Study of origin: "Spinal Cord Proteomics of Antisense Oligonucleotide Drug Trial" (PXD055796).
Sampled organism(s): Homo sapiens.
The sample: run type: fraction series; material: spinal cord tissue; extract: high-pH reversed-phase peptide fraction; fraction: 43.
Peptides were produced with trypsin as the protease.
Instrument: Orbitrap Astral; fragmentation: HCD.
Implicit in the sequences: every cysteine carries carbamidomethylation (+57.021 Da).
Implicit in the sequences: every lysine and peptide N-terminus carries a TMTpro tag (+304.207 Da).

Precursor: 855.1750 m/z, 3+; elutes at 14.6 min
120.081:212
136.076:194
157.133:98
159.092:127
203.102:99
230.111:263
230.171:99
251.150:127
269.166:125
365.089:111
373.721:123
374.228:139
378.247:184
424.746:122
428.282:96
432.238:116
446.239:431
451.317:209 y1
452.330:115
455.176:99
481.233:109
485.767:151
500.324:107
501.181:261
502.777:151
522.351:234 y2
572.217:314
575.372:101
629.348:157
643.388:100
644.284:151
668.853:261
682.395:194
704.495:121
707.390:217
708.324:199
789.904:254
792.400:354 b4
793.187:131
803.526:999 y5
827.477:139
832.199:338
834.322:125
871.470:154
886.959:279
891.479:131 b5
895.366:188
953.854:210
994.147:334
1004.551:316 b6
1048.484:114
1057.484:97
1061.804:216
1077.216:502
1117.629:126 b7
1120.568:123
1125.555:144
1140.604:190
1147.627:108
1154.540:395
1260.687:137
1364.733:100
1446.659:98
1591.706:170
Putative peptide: NCVNVLITTTQLVPALAK
How sure: strong
Modified residues: only the fixed ones; Molecular formula: C102[13C]14H201N25[15N]4O32S; Monoisotopic mass: 2562.5064 Da; Source protein: Protein phosphatase EYA3 (EYA3, Q99504); Species: Homo sapiens; Precursor neutral mass: 2562.503 Da